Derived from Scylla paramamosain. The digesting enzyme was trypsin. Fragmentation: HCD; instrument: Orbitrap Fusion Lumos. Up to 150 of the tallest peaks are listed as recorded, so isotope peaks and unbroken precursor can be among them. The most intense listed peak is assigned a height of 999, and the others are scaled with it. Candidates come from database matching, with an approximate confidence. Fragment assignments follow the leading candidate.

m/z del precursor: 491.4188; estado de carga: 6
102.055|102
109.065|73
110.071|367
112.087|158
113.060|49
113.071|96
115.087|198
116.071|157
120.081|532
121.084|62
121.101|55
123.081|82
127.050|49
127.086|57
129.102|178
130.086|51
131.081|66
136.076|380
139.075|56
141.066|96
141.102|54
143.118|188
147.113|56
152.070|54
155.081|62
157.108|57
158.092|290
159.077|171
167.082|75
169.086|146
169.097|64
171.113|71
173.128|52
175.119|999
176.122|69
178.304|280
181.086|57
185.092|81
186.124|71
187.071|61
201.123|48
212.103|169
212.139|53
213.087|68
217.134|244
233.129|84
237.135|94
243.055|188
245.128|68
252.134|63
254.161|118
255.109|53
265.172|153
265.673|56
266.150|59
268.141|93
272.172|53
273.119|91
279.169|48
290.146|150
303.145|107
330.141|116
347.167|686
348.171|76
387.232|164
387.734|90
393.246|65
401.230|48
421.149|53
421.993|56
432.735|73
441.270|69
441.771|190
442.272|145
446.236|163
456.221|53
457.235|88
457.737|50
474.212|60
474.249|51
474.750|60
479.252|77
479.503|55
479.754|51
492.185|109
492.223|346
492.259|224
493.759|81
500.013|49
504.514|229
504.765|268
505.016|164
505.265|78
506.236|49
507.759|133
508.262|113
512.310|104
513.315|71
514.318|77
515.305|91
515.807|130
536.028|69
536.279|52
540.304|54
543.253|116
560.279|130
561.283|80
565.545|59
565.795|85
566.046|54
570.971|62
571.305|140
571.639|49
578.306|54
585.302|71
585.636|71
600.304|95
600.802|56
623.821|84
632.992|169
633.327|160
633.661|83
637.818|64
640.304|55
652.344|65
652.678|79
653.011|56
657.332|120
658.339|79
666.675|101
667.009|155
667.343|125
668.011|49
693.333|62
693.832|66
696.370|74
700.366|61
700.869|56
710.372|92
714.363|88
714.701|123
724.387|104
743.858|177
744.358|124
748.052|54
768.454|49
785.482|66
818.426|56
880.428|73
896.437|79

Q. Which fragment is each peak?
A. 175.119 (y1+); 290.146 (y2+); 347.167 (y3+); 446.236 (y4+); 560.279 (y5+); 657.332 (y6+); 159.077 (b2+); 479.252 (b8++); 507.759 (b9++); 637.818 (b11++); 743.858 (b13++); 600.304 (b15+++); 157.108 (y1-H2O+); 158.092 (y1-NH3+); 273.119 (y2-NH3+); 330.141 (y3-NH3+); 543.253 (y5-NH3+); 640.304 (y6-NH3+); 141.066 (b2-H2O+); 131.081 (a2+); 252.134 (PGP internal); 401.230 (RPF internal); 506.236 (GEYR internal); 102.055 (imm. E); 112.087 (imm. R-NH3); 120.081 (imm. F); 136.076 (imm. Y); 121.084 (imm. F iso1); 176.122 (y1+ iso1); 348.171 (y3+ iso1); 479.754 (b8++ iso1); 508.262 (b9++ iso1); 561.283 (y5+ iso1); 658.339 (y6+ iso1); 744.358 (b13++ iso1)

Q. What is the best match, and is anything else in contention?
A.
* TGEYRPRPGPYPDRRPFPFPNVGDR | 0.99

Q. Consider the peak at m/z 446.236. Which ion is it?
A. m/z 446.236 is assigned as y4+, that is, the last 4 residues (VGDR), charge 1+.